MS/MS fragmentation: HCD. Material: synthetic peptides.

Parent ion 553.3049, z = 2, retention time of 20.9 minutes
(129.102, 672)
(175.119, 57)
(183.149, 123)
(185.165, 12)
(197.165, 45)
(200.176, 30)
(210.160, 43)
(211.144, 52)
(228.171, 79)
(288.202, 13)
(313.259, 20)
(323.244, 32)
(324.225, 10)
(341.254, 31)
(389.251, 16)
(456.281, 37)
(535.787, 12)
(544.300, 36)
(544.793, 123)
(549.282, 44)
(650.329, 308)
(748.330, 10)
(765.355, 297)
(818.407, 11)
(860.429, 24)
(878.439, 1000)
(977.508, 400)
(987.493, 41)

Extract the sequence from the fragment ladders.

Precursor (2+) at m/z 553.3049: neutral mass 1104.595 Da.

y ladder, read from the C-terminal end, beginning with water plus a proton (19.018):
y1 175.119: +156.101 = R
y2 288.202: +113.083 = L/I
y3 389.251: +101.049 = T
y4 549.282: +160.031 = C(+57.02)
y5 650.329: +101.047 = T
y6 765.355: +115.026 = D
y7 878.439: +113.084 = L/I
y8 977.508: +99.069 = V
Taking the last y ion from MH+ leaves 128.09 = K

b ions, from the N-terminus, starting at a proton (1.007):
b2 228.171: +227.164 = a mass that would fit K + V
b3 341.254: +113.083 = L/I
b4 456.281: +115.027 = D
b(n) 818.407: +362.126 = a gap, left open
Interval from the last b ion to the full peptide (MH+ less H2O): 269.18 = a mass that would fit L/I + R

It matches KVLDTC[Carbamidomethyl]TIR, which is 1104.596 Da by calculation. Note that the steps do not separate L from I.

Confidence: confident
Peak identities: 878.44 y7 | 977.51 y8 | 650.33 y5 | 765.36 y6 | 544.79 p-NH3^2 | 228.17 b2 | 175.12 y1 | 211.14 b2-NH3 | 549.28 y4 | 210.16 b2-H2O | 456.28 b4 | 544.30 p-H2O^2 | 323.24 b3-H2O | 341.25 b3 | 200.18 a2 | 860.43 y7-H2O | 313.26 a3 | 389.25 y3 | 288.20 y2 | 818.41 b7 | 324.23 b3-NH3 | 748.33 y6-NH3